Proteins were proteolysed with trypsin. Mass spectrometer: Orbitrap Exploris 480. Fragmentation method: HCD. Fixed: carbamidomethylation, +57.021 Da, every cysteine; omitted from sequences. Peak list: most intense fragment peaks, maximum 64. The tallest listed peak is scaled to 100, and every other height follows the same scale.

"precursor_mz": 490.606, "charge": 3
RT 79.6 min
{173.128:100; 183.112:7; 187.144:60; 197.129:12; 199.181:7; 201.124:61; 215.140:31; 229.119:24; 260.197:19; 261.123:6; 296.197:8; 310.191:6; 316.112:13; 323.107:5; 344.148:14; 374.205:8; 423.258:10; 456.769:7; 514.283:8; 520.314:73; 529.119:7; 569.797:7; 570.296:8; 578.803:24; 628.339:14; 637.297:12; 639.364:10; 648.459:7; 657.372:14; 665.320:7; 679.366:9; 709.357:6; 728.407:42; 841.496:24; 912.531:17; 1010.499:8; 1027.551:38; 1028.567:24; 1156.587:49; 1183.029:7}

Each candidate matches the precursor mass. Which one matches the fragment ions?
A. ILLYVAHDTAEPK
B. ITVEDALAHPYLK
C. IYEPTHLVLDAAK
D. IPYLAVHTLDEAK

Candidate B.

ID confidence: 99%
Interpreted peaks:
int TV-CO	173.128
y(4)	520.314
int TV	201.124
a(2)	187.144
y(10)	1156.587
y(6)	728.407
y(9)	1027.551
b(2)	215.140
y(7)	841.496
y(10) 2+	578.803
int VE	229.119
y(2)	260.197
y(8)	912.531
y(11) 2+	628.339
y(5)	657.372
int VED	344.148
int EDA	316.112
b(2)-H2O	197.129
y(3)	423.258
y(9) 2+	514.283
y(10)-NH3 2+	570.296
b(3)-H2O	296.197
int PYL	374.205
y(8) 2+	456.769
int TV-H2O	183.112
y(10)-H2O 2+	569.797
int PY	261.123